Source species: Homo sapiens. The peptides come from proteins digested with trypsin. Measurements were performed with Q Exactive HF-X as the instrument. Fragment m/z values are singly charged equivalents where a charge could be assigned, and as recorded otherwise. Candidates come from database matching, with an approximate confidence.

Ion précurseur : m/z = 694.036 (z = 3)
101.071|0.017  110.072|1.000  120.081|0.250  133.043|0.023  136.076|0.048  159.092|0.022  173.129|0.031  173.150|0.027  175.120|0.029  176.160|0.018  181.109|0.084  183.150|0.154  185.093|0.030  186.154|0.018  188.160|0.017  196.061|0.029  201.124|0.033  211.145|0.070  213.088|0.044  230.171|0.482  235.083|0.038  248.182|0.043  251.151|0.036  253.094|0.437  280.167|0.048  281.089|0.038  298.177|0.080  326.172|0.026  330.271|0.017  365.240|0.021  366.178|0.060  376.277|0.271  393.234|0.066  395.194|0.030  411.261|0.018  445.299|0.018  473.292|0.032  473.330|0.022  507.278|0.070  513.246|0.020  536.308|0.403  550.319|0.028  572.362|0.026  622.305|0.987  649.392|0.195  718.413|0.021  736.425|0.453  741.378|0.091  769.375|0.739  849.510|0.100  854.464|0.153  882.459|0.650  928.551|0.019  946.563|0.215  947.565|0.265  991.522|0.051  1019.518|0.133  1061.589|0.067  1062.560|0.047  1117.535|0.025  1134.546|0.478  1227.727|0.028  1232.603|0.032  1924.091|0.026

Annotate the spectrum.
y1 376.277
y2 536.308
y3 649.392
y4 736.425
y5 849.510
y6 946.563
y7 1061.589
b1 393.234
b2 507.278
b3 622.305
b4 769.375
b5 882.459
b6 1019.518
b7 1134.546
y4-H2O 718.413
y6-H2O 928.551
a1 365.240
a4 741.378
a5 854.464
a6 991.522
int(LS-CO) 173.129
int(PL-CO) 183.150
int(DP-CO) 185.093
int(LS) 201.124
int(PL) 211.145
int(DP) 213.088
int(LH) 251.151
int(HD) 253.094
int(PLS-H2O) 280.167
int(PLS) 298.177
int(DPL) 326.172
int(LHD) 366.178
int(PLSL) 411.261
int(DFLH) 513.246
immonium H 110.072
immonium F 120.081
immonium C(cam) 133.043
immonium Y 136.076
tag ion 230.171

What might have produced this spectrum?
[TMT6plex]-YNDFLHDPLSLC[Carbamidomethyl]K[TMT6plex]
Confidence: very strong
Close rivals: none in contention

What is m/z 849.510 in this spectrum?
The ion observed at m/z 849.510 is y5. It represents the last 5 residues (LSLCK), charge 1+.

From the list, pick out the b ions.
b1, b2, b3, b4, b5, b6 and b7.

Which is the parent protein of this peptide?
Putative phospholipase B-like 2 (PLBD2, Q8NHP8), residues 481 to 493.